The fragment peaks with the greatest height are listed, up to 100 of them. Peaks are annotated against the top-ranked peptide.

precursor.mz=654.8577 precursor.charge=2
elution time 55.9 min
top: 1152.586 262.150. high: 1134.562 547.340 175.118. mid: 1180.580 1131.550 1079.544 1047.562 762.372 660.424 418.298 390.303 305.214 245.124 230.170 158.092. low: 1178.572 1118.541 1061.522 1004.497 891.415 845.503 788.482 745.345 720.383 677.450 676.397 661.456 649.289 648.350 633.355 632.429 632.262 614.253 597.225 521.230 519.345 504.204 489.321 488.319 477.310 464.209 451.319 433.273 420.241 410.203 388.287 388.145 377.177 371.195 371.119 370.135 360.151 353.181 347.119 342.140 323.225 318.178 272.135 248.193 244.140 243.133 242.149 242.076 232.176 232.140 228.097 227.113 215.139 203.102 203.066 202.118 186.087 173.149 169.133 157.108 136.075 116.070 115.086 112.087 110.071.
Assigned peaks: imm. R-NH3 at 112.087; y1-H2O+ at 157.108; y1-NH3+ at 158.092; y1+ at 175.118; internal QG at 186.087; internal SN[Deamidated] at 203.066; internal EL-CO at 215.139; internal LQ at 242.149; internal EL at 243.133; y2-H2O+ at 244.140; y2-NH3+ at 245.124; y2+ at 262.150; intact tag at 305.214; internal GSN[Deamidated]S at 347.119; y3-NH3+ at 360.151; y3+ at 377.177; internal QGSN[Deamidated] at 388.145; a1+ at 390.303; b1+ at 418.298; y4+ at 464.209; y5-NH3+ at 504.204; a2+ at 519.345; y5+ at 521.230; b2+ at 547.340; y6-NH3+ at 632.262; a3+ at 632.429; y6+ at 649.289; b3+ at 660.424; y7-NH3+ at 745.345; y7+ at 762.372; b4+ at 788.482; b5+ at 845.503; y8+ at 891.415; b7+ at 1047.562
Best candidate: [TMTpro]-LELQGSN[Deamidated]SR (prob. 99%)
Modifications: a TMTpro tag on the N-terminus and deamidation on N7
Molecular formula: C48[13C]7H94N14[15N]2O20
Calculated monoisotopic mass: 1307.7006 Da
Share of listed intensity explained: 52%
Cleavages seen: 8 of 8
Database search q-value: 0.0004
Protein match: Nucleolin (Ncl, P09405)
Location: 556-564
Measured neutral mass: 1307.701 Da

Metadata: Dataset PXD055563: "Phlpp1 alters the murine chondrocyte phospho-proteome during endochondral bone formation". Source species: Mus musculus. Sample conditions: material: chondrocytes; extract: total protein (unenriched); fraction: 10. Protein cleavage by trypsin. Tandem mass spectra were obtained on Orbitrap Fusion Lumos.